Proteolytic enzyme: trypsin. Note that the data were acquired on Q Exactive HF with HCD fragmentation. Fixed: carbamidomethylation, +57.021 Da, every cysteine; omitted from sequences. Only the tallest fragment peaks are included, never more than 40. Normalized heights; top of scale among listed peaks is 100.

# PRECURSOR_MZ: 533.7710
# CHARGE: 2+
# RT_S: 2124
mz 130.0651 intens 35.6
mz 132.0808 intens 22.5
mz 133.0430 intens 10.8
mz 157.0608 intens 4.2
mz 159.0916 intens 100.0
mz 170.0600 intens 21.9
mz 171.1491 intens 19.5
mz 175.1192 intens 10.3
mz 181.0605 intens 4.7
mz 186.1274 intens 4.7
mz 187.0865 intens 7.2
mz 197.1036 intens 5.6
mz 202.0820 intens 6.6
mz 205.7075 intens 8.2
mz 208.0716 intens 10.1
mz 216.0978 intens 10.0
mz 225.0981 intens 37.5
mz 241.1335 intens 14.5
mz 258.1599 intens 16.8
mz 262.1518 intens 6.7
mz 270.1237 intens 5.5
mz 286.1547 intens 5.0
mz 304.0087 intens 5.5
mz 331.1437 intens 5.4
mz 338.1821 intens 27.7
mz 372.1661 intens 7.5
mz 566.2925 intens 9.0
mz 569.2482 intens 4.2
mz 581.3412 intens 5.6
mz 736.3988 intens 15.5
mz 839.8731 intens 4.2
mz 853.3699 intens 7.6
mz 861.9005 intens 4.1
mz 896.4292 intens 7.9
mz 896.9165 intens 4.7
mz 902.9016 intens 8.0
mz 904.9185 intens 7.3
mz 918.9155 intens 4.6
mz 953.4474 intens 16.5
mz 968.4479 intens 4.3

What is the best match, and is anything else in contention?
LGCGLLDYR [near certain]

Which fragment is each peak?
175.12 -> y1, 338.18 -> y2, 566.29 -> y4, 736.40 -> y6, 896.43 -> y7, 953.45 -> y8, 331.14 -> b3, 133.04 -> imm(C(cam))

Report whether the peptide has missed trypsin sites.
None were missed.